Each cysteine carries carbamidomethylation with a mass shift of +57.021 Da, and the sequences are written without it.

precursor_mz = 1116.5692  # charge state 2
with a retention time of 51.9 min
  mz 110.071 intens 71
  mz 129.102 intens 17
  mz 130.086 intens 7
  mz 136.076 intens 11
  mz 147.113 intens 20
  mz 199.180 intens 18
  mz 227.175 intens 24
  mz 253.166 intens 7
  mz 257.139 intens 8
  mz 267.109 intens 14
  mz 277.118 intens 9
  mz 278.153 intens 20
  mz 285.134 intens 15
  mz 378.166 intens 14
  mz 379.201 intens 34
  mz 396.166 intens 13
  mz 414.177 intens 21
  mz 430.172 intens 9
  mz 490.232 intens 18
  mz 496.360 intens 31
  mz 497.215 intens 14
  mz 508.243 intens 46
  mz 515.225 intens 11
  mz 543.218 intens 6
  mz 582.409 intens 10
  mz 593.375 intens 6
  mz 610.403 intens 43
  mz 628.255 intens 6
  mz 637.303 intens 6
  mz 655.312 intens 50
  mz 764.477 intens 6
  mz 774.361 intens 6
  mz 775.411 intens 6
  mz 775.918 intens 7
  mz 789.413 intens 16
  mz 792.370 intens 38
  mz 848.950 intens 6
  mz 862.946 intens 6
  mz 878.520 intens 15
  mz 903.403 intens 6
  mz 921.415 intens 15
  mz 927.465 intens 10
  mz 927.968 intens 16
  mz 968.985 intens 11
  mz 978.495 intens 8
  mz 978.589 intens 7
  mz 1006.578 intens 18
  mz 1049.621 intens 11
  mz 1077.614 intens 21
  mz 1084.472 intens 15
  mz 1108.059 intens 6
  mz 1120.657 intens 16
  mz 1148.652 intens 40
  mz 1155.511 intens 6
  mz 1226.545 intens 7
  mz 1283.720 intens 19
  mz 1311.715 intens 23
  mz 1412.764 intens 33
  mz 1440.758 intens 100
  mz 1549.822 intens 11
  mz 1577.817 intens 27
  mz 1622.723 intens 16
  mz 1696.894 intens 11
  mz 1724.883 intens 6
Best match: ILLRNPGNQAAYEHFETMK
Est. probability: 99%
PTMs: none | Formula: C99H154N28O29S | Calculated mass: 2231.1157 Da | Mass error: +3.6 ppm | Share of listed intensity explained: 95% | Backbone bonds with an ion: 15 of 18 | Organism: Homo sapiens | Neutral mass: 2231.124 Da | Order taken from the database: L3-R4, P6-G7
Labelled peaks:
immonium H 110.07
y1-H2O 129.10
y1-NH3 130.09
immonium Y 136.08
y1 147.11
a2 199.18
b2 227.18
internal HF-CO 257.14
internal EH 267.11
internal FE 277.12
y2 278.15
internal HF 285.13
internal FET 378.17
y3 379.20
internal EHF-H2O 396.17
internal EHF 414.18
internal YEH 430.17
y4-H2O 490.23
b4 496.36
y4 508.24
internal HFET 515.23
internal EHFE 543.22
a5 582.41
b5-NH3 593.38
b5 610.40
y5-H2O 637.30
y5 655.31
b7 764.48
y6-H2O 774.36
b14^2+ 789.41
y6 792.37
b15^2+ 862.95
b8 878.52
y7-H2O 903.40
y7 921.42
b16^2+ 927.47
b16^2+ iso1 927.97
b17-H2O^2+ 968.99
a9 978.59
b9 1006.58
a10 1049.62
b10 1077.61
y8 1084.47
parent-NH3^2+ 1108.06
a11 1120.66
b11 1148.65
y9 1155.51
y10 1226.55
a12 1283.72
b12 1311.72
a13 1412.76
b13 1440.76
a14 1549.82
b14 1577.82
y14 1622.72
a15 1696.89
b15 1724.88

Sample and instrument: Species: Homo sapiens. Recorded for this sample: clinical group: histologically normal; time: adult; material: rectum; extract: basic reversed-phase peptide fractionation; method: basic reversed-phase fractionation, LTQ Orbitrap Elite; fraction: 21. The protease here was trypsin. For these spectra the fragmentation method was HCD.